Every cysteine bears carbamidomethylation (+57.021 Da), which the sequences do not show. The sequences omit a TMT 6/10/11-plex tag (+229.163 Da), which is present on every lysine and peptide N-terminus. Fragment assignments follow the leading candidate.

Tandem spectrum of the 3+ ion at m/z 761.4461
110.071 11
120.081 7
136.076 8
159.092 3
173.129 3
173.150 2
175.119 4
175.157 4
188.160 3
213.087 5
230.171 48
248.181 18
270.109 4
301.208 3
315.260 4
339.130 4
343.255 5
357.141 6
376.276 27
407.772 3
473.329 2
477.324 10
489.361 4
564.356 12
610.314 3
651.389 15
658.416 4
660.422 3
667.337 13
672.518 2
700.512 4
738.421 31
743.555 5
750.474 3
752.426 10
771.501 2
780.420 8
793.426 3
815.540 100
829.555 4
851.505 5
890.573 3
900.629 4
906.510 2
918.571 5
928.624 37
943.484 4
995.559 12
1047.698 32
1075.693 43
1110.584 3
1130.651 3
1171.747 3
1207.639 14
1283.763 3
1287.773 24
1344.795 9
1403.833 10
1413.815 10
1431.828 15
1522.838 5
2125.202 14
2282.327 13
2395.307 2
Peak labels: [(376.276, "y1+"), (477.324, "y2+"), (564.356, "y3+"), (651.389, "y4+"), (738.421, "y5+"), (851.505, "y6+"), (995.559, "y8+"), (1110.584, "y9+"), (1207.639, "y10+"), (343.255, "b1+"), (700.512, "b2+"), (815.540, "b3+"), (928.624, "b4+"), (1075.693, "b5+"), (1287.773, "b7+"), (1344.795, "b8+"), (1431.828, "b9+"), (1413.815, "b9-H2O+"), (315.260, "a1+"), (672.518, "a2+"), (900.629, "a4+"), (1047.698, "a5+"), (1403.833, "a9+"), (2282.327, "prec+"), (213.087, "int PD"), (270.109, "int PDG"), (357.141, "int PDGS"), (120.081, "imm F"), (230.171, "whole tag")]
Leading candidate: IKDLFPDGSISSSTK
Estimated confidence: 0.99
Mods: only the fixed ones
Formula: C94[13C]12H175N20[15N]3O31
Calculated monoisotopic mass: 2281.3138 Da
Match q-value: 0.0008
Neutral mass: 2281.316 Da

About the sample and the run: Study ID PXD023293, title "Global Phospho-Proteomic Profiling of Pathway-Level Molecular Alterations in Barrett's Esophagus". Sample source (organism): Homo sapiens. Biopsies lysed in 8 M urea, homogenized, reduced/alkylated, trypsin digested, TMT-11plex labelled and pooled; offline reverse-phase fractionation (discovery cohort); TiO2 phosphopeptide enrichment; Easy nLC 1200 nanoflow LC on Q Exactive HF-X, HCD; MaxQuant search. Sample conditions: material: esophageal biopsy; multiplexed: Barrett's esophagus, paired adjacent normal and non-Barrett's control biopsies. The digest was prepared with trypsin. The data come from Q Exactive HF-X. Multiply charged fragments may be listed at their singly charged m/z, since the data were charge-deconvoluted.